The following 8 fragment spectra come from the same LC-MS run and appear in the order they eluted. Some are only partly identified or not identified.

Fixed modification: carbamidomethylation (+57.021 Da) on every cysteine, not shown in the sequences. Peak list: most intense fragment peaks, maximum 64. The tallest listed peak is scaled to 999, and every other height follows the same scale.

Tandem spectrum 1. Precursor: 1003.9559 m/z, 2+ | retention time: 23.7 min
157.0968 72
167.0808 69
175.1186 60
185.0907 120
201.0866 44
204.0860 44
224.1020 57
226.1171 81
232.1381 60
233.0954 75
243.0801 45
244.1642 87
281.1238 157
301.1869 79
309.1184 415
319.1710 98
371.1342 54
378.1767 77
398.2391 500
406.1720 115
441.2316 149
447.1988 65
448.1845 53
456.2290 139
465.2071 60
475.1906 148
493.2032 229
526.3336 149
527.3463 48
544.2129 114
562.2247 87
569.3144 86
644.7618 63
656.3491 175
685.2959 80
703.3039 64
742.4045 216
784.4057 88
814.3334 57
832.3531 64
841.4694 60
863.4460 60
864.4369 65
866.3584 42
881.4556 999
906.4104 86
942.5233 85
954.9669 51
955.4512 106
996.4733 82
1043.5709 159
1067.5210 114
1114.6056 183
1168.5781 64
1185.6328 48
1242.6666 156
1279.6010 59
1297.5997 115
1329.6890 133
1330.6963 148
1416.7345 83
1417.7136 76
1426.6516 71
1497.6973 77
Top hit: [Gln->pyro-Glu]-QAS[Phospho]GPSSSGAATTVSEKPGPK
P(correct): 0.70
Close rivals: [Gln->pyro-Glu]-QASGPS[Phospho]SSGAATTVSEKPGPK - 0.25
These differ only in where the modification sits.
Peak assignments under the best match: y2 at 244.1642; y3 at 301.1869; b4-H3PO4 at 309.1184; y4 at 398.2391; b5-H3PO4 at 406.1720; b6-H3PO4 at 493.2032; y5 at 526.3336; y14-H2O^2+ at 656.3491; y7 at 742.4045; y8 at 841.4694; b11-H3PO4 at 866.3584; y9 at 942.5233; parent-H3PO4^2+ at 954.9669; y10 at 1043.5709; y11 at 1114.6056; y12 at 1185.6328; y13 at 1242.6666; y14 at 1329.6890; y14 isotope at 1330.6963; y15 at 1416.7345

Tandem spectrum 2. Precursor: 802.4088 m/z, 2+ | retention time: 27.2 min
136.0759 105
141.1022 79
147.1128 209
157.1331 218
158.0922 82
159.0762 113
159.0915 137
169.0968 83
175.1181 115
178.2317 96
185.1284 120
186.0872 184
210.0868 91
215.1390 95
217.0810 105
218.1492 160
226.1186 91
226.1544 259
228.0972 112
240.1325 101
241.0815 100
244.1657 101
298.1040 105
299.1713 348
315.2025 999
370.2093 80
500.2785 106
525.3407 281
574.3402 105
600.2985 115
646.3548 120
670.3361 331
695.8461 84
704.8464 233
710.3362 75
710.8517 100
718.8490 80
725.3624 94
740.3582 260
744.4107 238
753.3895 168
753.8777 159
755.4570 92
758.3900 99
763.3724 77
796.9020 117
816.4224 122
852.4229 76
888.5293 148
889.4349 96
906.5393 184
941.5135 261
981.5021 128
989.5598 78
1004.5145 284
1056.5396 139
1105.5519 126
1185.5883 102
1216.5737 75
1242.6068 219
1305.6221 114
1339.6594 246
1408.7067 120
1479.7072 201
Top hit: ALNAETPKSS[Phospho]PLPAK
P(correct): 0.85
Close rivals: ALNAETPKS[Phospho]SPLPAK - 0.15
These differ only in where the modification sits.
Chemical formula: C67H115N18O25P
Peak assignments under the best match: y1 at 147.1128; a2 at 157.1331; b2 at 185.1284; y2 at 218.1492; b3 at 299.1713; y3 at 315.2025; b4 at 370.2093; y5 at 525.3407; b6 at 600.2985; y13^2+ at 710.3362; y9-H3PO4 at 906.5393; b10-H3PO4 at 981.5021; y9 at 1004.5145; y10 at 1105.5519

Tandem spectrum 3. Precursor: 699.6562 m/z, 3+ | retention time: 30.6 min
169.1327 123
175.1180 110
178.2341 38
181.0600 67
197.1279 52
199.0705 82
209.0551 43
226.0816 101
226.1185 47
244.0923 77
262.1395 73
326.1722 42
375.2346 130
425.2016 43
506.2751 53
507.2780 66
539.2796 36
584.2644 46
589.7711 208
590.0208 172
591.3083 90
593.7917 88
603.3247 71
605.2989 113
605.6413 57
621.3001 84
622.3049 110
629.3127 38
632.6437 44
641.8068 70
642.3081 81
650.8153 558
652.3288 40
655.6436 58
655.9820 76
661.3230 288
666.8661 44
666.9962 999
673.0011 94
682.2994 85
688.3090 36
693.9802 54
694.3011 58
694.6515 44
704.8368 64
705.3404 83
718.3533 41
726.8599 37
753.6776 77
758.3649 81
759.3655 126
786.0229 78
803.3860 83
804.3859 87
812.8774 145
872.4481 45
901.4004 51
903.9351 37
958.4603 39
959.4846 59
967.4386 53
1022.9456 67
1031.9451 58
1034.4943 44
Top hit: NAHS[Phospho]RLESYRPDTDLSR
P(correct): 0.85
Close rivals: NAHSRLES[Phospho]YRPDTDLSR - 0.05
These differ only in where the modification sits.
Chemical formula: C83H134N29O33P
Peak assignments under the best match: y1 at 175.1180; y3 at 375.2346; y5 at 591.3083; y10^2+ at 605.2989; parent-H3PO4^3+ at 666.9962; parent-NH3^3+ at 693.9802; b12-H3PO4^2+ at 704.8368; b12-H3PO4^2+ isotope at 705.3404; y7 at 803.3860; b14-H3PO4^2+ at 812.8774; y8 at 959.4846

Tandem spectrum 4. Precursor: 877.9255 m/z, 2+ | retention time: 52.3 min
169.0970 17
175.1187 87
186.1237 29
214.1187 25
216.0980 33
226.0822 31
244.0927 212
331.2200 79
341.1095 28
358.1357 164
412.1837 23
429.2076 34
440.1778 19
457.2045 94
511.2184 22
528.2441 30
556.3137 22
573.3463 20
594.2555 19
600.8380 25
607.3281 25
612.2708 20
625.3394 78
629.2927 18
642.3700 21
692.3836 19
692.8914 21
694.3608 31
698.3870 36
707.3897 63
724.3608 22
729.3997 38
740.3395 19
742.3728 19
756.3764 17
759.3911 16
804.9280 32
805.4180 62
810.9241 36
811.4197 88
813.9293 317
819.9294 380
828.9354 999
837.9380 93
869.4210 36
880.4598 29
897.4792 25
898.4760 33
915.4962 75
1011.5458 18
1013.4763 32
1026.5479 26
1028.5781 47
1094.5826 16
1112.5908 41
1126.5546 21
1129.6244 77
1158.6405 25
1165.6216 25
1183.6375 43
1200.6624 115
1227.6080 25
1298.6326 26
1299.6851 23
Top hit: NENVATLSVSS[Phospho]LERR
P(correct): 0.90
Close rivals: NENVATLSVS[Phospho]SLERR - 0.05
These differ only in where the modification sits.
Chemical formula: C68H120N23O29P
Peak assignments under the best match: y1 at 175.1187; internal NV-CO at 186.1237; internal NV at 214.1187; a2 at 216.0980; b2-H2O at 226.0822; b2 at 244.0927; y2 at 331.2200; b3-NH3 at 341.1095; b3 at 358.1357; a4 at 429.2076; b4-NH3 at 440.1778; b4 at 457.2045; b5-NH3 at 511.2184; b5 at 528.2441; y4 at 573.3463; y11-H3PO4^2+ at 600.8380; b6 at 629.2927; y5-H3PO4 at 642.3700; y13-H3PO4^2+ at 707.3897; b7-H2O at 724.3608; y6-H3PO4 at 729.3997; y5 at 740.3395; b7 at 742.3728; y13^2+ at 756.3764; parent-H3PO4^2+ at 828.9354; y8-H3PO4 at 915.4962; y8 at 1013.4763; y9-H3PO4 at 1028.5781; y9 at 1126.5546; y10-H3PO4 at 1129.6244; y11-H3PO4 at 1200.6624; y10 at 1227.6080

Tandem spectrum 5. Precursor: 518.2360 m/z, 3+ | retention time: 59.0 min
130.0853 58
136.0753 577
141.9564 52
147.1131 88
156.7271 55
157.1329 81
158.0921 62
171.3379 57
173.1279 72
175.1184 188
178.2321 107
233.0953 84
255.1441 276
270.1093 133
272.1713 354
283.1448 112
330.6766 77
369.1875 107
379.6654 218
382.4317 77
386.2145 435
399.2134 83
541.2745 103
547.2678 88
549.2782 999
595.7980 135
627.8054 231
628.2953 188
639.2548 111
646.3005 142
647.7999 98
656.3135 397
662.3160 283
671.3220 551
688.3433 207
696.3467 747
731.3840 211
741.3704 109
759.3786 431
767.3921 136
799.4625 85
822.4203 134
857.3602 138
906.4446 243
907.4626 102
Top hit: LSS[Phospho]RDFAFYNPR
P(correct): 0.95
Close rivals: none in contention
Chemical formula: C67H98N19O22P
Peak assignments: immonium Y at 136.0753; y1-NH3 at 158.0921; a2 at 173.1279; y1 at 175.1184; y2-NH3 at 255.1441; y2 at 272.1713; y3-NH3 at 369.1875; y3 at 386.2145; b5-H3PO4 at 541.2745; y4 at 549.2782; y10-H3PO4^2+ at 627.8054; b5 at 639.2548; y11-H3PO4^2+ at 671.3220; b6-H3PO4 at 688.3433; y5 at 696.3467; b7-H3PO4 at 759.3786; y6 at 767.3921; b7 at 857.3602; b8-H3PO4 at 906.4446

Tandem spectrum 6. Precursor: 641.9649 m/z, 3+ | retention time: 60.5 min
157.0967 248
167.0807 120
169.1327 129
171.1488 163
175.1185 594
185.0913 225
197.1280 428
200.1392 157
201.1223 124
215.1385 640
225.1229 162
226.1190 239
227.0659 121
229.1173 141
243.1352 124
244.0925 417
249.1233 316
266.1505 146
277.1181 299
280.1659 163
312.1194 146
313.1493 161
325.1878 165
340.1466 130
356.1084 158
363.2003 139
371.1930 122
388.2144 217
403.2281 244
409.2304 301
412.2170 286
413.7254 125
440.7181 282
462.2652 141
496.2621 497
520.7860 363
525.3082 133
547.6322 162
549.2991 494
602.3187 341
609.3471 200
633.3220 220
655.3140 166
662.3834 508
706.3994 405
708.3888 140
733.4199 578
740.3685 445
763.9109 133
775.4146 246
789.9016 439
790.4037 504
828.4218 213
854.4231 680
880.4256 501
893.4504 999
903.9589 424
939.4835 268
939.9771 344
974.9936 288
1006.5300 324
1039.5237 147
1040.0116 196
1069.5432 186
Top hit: SPQVLYS[Phospho]PVS[Phospho]PLSPHR
P(correct): 0.80
Close rivals: SPQVLY[Phospho]SPVS[Phospho]PLSPHR - 0.20
These differ only in where the modification sits.
Peak assignments under the best match: a2 at 157.0967; b2-H2O at 167.0807; y1 at 175.1185; b2 at 185.0913; b3 at 313.1493; internal PQV at 325.1878; y7-H3PO4^2+ at 388.2144; y3 at 409.2304; b4 at 412.2170; y4 at 496.2621; b5 at 525.3082; y5 at 609.3471; y6 at 706.3994; y7-H3PO4 at 775.4146

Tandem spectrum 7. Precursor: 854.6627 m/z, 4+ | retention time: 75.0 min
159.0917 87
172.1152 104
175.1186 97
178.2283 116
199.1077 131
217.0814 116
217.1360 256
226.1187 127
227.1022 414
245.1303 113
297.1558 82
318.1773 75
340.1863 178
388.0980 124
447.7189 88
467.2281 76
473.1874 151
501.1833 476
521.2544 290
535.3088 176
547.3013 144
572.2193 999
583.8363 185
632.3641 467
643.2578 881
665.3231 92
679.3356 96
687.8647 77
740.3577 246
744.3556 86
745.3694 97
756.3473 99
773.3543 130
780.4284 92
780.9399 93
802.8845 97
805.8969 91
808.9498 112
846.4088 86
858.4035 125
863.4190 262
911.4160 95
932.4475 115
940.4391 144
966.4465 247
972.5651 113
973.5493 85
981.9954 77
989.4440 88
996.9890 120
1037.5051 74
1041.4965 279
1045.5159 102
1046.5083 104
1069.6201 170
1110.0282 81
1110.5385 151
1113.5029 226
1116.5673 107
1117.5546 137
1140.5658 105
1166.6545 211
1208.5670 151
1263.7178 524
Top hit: FPVREDLS[Phospho]DVTDEDTGPAQPPPPSKLPGAFR
P(correct): 0.90
Close rivals: none in contention
Chemical formula: C148H228N39O52P
Peak assignments: y1 at 175.1186; a2 at 217.1360; internal GPA at 226.1187; b2 at 245.1303; internal PAQ at 297.1558; b9-H3PO4^2+ at 521.2544; y10^2+ at 535.3088; y5 at 547.3013; y11^2+ at 583.8363; y12^2+ at 632.3641; b6 at 744.3556; y15^2+ at 780.4284; y16^2+ at 808.9498; y9 at 972.5651; b9-H3PO4 at 1041.4965; y10 at 1069.6201; b10-H3PO4 at 1140.5658; y11 at 1166.6545; y12 at 1263.7178

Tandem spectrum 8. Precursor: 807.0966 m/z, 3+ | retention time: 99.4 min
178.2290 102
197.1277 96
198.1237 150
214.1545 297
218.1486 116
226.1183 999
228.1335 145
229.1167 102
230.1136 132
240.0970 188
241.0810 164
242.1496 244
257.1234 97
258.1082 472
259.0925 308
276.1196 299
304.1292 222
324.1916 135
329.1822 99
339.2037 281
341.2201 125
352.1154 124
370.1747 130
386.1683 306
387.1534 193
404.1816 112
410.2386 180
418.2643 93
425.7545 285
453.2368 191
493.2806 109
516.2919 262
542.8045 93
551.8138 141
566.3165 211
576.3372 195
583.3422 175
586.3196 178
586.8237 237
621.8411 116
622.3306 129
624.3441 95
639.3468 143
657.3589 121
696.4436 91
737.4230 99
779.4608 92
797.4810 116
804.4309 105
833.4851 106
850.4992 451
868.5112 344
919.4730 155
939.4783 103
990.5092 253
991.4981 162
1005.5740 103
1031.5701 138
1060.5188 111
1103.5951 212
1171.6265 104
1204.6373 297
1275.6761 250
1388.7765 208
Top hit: QIVEILTAYASAVGIGTTQVQQE
P(correct): 0.90
Close rivals: none in contention
Chemical formula: C106H175N27O37
Peak assignments: a2 at 214.1545; internal AVG at 228.1335; internal ASA at 230.1136; b2 at 242.1496; y2-H2O at 258.1082; y2-NH3 at 259.0925; y2 at 276.1196; b3-NH3 at 324.1916; internal TQV at 329.1822; b3 at 341.2201; y3-H2O at 386.1683; y3-NH3 at 387.1534; y3 at 404.1816; b4-NH3 at 453.2368; b5-NH3 at 566.3165; b5 at 583.3422; b7-H2O at 779.4608; b7 at 797.4810; b8-H2O at 850.4992; b8 at 868.5112; b9 at 1031.5701; y10 at 1060.5188; b11-H2O at 1171.6265

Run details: Material from Mus musculus was analysed. Conditions of this sample: strain: C57; material: sensorimotor cortex homogenate; treatment: alpha-synuclein preformed fibrils; time: 3 months post-injection; extract: phosphopeptide enrichment (PolyMAC). The protein sample was treated with trypsin for digestion. Fragmentation by HCD; spectra measured on Orbitrap Fusion Lumos.